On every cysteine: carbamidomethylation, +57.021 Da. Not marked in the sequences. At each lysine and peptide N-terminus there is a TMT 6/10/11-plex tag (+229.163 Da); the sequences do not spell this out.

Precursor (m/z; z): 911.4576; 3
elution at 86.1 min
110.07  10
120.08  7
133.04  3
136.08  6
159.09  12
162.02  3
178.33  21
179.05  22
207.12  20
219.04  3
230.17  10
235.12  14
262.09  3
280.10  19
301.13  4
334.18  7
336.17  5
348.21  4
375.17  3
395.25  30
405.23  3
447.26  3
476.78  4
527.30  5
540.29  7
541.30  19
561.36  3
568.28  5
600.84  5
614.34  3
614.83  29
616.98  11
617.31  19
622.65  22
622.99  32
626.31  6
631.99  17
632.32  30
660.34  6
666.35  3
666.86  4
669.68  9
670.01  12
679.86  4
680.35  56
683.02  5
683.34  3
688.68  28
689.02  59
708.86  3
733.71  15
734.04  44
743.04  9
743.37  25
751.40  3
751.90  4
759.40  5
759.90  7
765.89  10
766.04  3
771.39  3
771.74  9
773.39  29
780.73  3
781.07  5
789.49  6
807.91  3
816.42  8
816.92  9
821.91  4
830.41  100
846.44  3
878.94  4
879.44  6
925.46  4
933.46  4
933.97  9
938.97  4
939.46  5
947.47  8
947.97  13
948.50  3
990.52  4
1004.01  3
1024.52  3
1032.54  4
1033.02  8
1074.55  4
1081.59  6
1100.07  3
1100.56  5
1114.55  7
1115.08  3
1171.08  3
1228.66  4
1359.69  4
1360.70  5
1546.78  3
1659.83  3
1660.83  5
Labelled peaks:
- 830.41: b9(2+)
- 680.35: b7(2+)
- 395.25: b3(2+)
- 614.83: b6(2+)
- 773.39: b8(2+)
- 179.05: y1
- 541.30: b5(2+)
- 280.10: y2
- 947.97: b11(2+) iso1
- 159.09: imm W
- 230.17: intact tag
- 110.07: imm H
- 947.47: b11(2+)
- 334.18: int(LGY)
- 120.08: imm F
- 789.49: b3
- 1081.59: b5
- 136.08: imm Y
- 879.44: b10(2+) iso1
- 568.28: int(PHLGY)
- 1360.70: b7 iso1
- 1660.83: b9 iso1
- 878.94: b10(2+)
- 1228.66: b6
- 476.78: b4(2+)
- 1359.69: b7
- 348.21: int(PHL)
- 405.23: int(PHLG)
- 133.04: imm C(cam)
- 1004.01: b12(2+)
- 375.17: y3-18
- 1659.83: b9
- 262.09: y2-18
- 447.26: int(LGYI)
Proposed peptides:
- SKDYEFMWNPHLGYILTC [0.99]
Modified residues: only the fixed ones
Calculated monoisotopic mass: 2731.3544 Da
Precursor error: -1.3 ppm
Intensity explained: 42%
Bonds covered: 12 of 17
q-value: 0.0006
Taxon: Homo sapiens
Order not fixed by the main ion series: S1-D3, G13-L16

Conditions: Source species: Homo sapiens. Conditions of this sample: material: cultured cells. The proteins were cleaved with trypsin. Note that the data were acquired on Orbitrap Fusion Lumos with HCD fragmentation.